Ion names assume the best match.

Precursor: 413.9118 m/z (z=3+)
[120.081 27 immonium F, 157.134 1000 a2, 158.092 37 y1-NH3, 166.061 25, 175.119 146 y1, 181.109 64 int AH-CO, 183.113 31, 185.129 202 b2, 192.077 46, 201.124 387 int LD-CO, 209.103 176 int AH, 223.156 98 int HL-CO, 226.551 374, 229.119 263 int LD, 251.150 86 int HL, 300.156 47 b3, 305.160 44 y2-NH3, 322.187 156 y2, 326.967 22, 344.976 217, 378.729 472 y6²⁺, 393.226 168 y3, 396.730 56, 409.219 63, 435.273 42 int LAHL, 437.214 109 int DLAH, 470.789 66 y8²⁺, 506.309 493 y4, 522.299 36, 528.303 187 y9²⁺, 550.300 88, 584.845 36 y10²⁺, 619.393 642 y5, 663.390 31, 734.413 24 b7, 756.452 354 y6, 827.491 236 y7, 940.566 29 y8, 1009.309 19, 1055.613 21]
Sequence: ALDLAHLLAFR
Posterior probability: 75%
Alternative assignments: ALDLAHLIAFR 25%
I/L variants: identical fragment masses.

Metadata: Taxon: Fomitopsis pinicola. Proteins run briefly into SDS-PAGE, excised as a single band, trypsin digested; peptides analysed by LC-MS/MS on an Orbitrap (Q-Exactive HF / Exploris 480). The protease here was trypsin. What were the spectra measured on? Orbitrap Exploris 480.